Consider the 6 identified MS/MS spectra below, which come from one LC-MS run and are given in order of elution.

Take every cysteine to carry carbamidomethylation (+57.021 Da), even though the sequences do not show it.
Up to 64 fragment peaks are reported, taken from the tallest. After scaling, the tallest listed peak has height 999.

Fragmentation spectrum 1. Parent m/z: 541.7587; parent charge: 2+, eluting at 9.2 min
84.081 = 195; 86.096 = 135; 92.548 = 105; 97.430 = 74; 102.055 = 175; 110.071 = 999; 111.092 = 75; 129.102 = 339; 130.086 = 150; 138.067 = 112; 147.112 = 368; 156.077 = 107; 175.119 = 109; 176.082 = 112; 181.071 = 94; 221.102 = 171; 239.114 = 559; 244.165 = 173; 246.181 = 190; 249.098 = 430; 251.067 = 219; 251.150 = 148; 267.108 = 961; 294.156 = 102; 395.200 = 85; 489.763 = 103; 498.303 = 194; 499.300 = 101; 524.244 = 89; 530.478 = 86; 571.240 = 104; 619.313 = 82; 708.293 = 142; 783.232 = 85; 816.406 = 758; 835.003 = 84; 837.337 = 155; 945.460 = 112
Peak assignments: 147.112 y1+ | 246.181 y2+ | 816.406 y7+ | 945.460 y8+ | 267.108 b2+ | 708.293 b6+ | 837.337 b7+ | 129.102 y1-H2O+ | 130.086 y1-NH3+ | 249.098 b2-H2O+ | 239.114 a2+ | 84.081 immonium K-NH3 | 102.055 immonium E | 110.071 immonium H
First choice: HEPTNEEVK
Conf.: 99%
Mass error: -1.1 ppm
Bond coverage: 5 of 8
Precursor neutral mass: 1081.503 Da
Order not fixed by the main ion series: P3-E6

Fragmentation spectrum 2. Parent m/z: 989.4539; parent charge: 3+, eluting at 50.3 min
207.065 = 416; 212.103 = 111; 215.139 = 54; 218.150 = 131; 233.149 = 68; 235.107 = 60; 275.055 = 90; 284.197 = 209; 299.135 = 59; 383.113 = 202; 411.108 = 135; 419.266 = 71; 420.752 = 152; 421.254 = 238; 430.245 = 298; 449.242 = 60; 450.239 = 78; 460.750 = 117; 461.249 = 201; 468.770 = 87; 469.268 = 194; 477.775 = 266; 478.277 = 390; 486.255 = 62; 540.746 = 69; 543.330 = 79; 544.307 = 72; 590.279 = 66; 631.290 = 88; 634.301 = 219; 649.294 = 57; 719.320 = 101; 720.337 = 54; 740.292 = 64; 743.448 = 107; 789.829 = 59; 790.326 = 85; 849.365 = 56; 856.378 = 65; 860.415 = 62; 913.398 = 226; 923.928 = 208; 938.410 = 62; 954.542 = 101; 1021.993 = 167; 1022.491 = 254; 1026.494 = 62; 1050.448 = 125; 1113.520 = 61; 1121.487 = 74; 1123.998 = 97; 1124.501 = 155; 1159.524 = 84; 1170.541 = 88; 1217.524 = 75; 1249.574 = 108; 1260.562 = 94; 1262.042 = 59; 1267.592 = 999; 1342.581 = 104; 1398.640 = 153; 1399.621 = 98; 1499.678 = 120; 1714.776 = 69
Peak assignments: 218.150 y2+ | 590.279 y5+ | 719.320 y6+ | 856.378 y7+ | 913.398 y8+ | 1026.494 y9+ | 1113.520 y10+ | 1170.541 y11+ | 1267.592 y12+ | 634.301 y12++ | 1398.640 y13+ | 1499.678 y14+ | 1714.776 y16+ | 1123.998 y21++ | 1159.524 y22++ | 1260.562 y24++ | 284.197 b3+ | 1249.574 y12-H2O+ | 849.365 y16-NH3++ | 860.415 b9-H2O+ | 1124.501 y21++ isotope
First choice: LGIYSDAGTLTCSQTMPGSLGHEEQDAK
Conf.: 99%
Mass error: -1.2 ppm
Bond coverage: 16 of 27
Precursor neutral mass: 2965.340 Da
Order not fixed by the main ion series: L1-I3, S5-D6, G8-C12, S13-Q14, E24-D26, A27-K28

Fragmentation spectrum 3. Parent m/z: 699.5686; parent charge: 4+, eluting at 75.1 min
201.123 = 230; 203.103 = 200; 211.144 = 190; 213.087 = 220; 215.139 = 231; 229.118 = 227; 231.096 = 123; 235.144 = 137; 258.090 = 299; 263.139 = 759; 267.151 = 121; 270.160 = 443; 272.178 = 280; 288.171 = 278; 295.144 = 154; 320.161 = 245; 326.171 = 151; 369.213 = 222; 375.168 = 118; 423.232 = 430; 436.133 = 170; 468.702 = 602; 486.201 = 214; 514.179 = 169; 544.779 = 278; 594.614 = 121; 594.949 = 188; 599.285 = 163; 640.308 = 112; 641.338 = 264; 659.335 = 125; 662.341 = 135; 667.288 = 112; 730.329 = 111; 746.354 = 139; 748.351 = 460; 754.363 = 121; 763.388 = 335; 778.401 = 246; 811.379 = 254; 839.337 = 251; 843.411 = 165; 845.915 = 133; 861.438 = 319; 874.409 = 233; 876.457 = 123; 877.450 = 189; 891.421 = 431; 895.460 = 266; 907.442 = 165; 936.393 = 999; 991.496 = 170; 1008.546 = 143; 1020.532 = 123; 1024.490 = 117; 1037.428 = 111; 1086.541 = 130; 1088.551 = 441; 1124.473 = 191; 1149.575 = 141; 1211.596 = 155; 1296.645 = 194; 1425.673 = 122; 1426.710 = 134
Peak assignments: 423.232 y3+ | 667.288 y5+ | 839.337 y7+ | 936.393 y8+ | 468.702 y8++ | 1037.428 y9+ | 1124.473 y10+ | 203.103 b2+ | 748.351 b7+ | 861.438 b8+ | 1024.490 b9+ | 730.329 b7-H2O+ | 843.411 b8-H2O+ | 326.171 int DPL | 514.179 int PGDED
First choice: TTYGDPLIYVTENGFSTPGDEDFEK
Conf.: 90%
Mass error: -1.6 ppm
Bond coverage: 10 of 24
Precursor neutral mass: 2794.245 Da
Order not fixed by the main ion series: Y3-L7, V10-F15, G19-D20, E21-D22, F23-K25

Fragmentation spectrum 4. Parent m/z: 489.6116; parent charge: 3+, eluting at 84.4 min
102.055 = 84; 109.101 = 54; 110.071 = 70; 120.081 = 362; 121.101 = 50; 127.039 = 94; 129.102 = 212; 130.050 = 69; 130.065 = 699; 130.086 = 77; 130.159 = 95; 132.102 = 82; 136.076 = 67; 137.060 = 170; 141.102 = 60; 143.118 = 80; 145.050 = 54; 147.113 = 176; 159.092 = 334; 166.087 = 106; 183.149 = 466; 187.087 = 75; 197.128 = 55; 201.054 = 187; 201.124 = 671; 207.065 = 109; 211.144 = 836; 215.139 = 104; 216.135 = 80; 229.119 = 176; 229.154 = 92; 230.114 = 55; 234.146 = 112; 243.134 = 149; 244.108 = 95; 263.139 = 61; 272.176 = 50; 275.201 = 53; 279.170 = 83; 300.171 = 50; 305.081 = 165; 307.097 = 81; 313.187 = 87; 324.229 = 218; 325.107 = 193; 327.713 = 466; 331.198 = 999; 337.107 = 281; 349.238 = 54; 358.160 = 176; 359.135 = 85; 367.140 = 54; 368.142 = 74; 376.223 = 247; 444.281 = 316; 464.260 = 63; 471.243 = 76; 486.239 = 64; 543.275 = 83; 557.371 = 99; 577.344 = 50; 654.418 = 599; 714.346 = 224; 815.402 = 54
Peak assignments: 147.113 y1+ | 234.146 y2+ | 331.198 y3+ | 444.281 y4+ | 557.371 y5+ | 654.418 y6+ | 327.713 y6++ | 229.119 b2+ | 358.160 b3+ | 471.243 b4+ | 714.346 b6+ | 129.102 y1-H2O+ | 130.086 y1-NH3+ | 216.135 y2-H2O+ | 313.187 y3-H2O+ | 201.124 a2+ | 183.149 int PL-CO | 197.128 int VP | 211.144 int PL | 215.139 int IE-CO | 243.134 int IE | 244.108 int WG | 272.176 int LW-CO | 300.171 int LW | 324.229 int PLL | 102.055 immonium E | 159.092 immonium W
First choice: DIELWGVPLLPSK
Conf.: 99%
Mass error: -3.5 ppm
Bond coverage: 10 of 12
Precursor neutral mass: 1465.813 Da
Order not fixed by the main ion series: D1-I2, W5-G6

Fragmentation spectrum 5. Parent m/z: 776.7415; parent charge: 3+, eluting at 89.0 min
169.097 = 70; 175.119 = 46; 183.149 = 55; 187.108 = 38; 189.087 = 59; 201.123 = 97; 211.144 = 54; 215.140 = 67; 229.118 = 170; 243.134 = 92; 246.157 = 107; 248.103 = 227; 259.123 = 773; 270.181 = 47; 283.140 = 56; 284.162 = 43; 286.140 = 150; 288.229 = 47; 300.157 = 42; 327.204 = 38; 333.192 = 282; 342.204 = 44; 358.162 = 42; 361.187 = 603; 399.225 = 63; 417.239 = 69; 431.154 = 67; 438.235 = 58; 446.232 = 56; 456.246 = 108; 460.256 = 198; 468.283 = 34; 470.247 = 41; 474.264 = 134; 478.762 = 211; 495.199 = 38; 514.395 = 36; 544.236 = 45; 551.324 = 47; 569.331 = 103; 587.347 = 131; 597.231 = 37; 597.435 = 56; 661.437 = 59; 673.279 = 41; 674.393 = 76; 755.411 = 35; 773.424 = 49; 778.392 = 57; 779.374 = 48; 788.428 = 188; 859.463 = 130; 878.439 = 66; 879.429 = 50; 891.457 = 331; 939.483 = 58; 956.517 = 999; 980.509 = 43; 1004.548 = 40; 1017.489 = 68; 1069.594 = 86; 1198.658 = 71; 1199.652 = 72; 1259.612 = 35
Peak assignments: 175.119 y1+ | 246.157 y2+ | 674.393 y6+ | 788.428 y7+ | 859.463 y8+ | 956.517 y9+ | 478.762 y9++ | 1069.594 y10+ | 1198.658 y11+ | 778.392 y14++ | 189.087 b2+ | 474.264 b5+ | 587.347 b6+ | 773.424 b7+ | 1017.489 b9+ | 1259.612 b11+ | 939.483 y9-NH3+ | 470.247 y9-NH3++ | 284.162 b3-H2O+ | 456.246 b5-H2O+ | 569.331 b6-H2O+ | 755.411 b7-H2O+ | 283.140 int PAN | 300.157 int VEA | 342.204 int IVE | 358.162 int EDI | 431.154 int WED | 1199.652 y11+ isotope
First choice: TSITALWEDIEIPANSIVEAR
Conf.: 99%
Mass error: +0.8 ppm
Bond coverage: 13 of 20
Precursor neutral mass: 2327.203 Da
Order not fixed by the main ion series: T1-S2, I3-A5, E8-D9, S16-E19

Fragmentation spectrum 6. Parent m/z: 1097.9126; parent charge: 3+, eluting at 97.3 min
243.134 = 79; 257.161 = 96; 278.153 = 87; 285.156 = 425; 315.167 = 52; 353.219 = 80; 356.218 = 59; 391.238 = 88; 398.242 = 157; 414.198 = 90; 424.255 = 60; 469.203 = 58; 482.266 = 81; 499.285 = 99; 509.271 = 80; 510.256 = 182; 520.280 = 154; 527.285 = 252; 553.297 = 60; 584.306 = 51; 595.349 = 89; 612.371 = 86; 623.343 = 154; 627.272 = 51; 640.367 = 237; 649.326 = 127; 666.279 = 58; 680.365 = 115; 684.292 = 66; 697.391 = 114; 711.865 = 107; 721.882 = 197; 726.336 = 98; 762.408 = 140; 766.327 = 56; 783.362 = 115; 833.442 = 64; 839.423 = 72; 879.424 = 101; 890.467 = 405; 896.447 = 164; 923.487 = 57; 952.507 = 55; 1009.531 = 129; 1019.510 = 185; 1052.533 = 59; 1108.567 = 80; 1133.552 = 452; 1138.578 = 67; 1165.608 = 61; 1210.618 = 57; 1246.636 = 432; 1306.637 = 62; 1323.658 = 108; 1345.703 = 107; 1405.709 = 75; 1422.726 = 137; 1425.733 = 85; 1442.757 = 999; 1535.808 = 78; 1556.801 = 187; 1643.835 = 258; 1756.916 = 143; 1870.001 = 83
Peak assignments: 278.153 y2+ | 391.238 y3+ | 520.280 y4+ | 649.326 y5+ | 762.408 y6+ | 833.442 y7+ | 890.467 y8+ | 1019.510 y9+ | 510.256 y9++ | 1133.552 y10+ | 1246.636 y11+ | 1345.703 y12+ | 1442.757 y13+ | 721.882 y13++ | 1556.801 y14+ | 1643.835 y15+ | 1756.916 y16+ | 1870.001 y17+ | 285.156 b3+ | 398.242 b4+ | 527.285 b5+ | 640.367 b6+ | 697.391 b7+ | 923.487 b9+ | 1108.567 b11+ | 1323.658 b13+ | 1422.726 b14+ | 1535.808 b15+ | 1425.733 y13-NH3+ | 509.271 b5-H2O+ | 623.343 b6-NH3+ | 680.365 b7-NH3+ | 1306.637 b13-NH3+ | 1405.709 b14-NH3+ | 257.161 a3+ | 499.285 a5+ | 612.371 a6+ | 243.134 int LE | 315.167 int SQV | 356.218 int ILE | 414.198 int LNEG | 424.255 int NPVL | 553.297 int PVLNE | 627.272 int PENASQ
First choice: GNILELGPENASQVILSNPVLNEGALEELMK
Conf.: 99%
Mass error: +2.8 ppm
Bond coverage: 24 of 30
Precursor neutral mass: 3290.716 Da
Order not fixed by the main ion series: G1-I3, P8-E9, N10-A11, S12-Q13, M30-K31

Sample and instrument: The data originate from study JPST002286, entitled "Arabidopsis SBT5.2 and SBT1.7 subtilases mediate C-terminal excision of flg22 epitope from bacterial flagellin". The protease used was trypsin. Instrument and fragmentation method: Q Exactive, HCD.